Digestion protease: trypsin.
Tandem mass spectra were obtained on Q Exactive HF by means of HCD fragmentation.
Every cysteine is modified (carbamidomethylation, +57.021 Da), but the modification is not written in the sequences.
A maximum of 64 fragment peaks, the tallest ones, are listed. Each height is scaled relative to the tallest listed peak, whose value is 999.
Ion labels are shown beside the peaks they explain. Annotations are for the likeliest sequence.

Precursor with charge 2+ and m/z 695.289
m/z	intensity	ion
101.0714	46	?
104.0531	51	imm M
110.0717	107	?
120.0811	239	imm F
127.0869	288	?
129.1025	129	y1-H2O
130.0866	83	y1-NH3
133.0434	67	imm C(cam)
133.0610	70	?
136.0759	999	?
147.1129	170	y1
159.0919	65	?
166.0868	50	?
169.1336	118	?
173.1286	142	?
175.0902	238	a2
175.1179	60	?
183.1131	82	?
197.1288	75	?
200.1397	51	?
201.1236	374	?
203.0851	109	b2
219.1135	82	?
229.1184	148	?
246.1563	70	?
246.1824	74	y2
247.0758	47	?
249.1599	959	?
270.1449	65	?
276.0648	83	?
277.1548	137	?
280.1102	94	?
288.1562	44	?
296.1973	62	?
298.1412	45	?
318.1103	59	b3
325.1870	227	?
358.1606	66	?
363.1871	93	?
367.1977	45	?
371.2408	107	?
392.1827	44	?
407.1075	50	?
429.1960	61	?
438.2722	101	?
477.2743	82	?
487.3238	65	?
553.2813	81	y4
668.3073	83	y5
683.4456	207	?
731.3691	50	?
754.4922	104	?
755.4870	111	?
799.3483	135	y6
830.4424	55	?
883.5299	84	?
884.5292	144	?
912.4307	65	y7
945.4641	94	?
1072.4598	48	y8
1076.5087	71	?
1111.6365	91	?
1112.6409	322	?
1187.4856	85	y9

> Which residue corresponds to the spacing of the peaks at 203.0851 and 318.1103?
Gap 115.0252: aspartate (D), residue mass 115.0269.

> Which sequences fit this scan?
{"AMDCLMDCFVK": 0.99}

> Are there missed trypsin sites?
Zero.

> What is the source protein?
Protein HGH1 (HGH1, P48362), residues 158 to 168.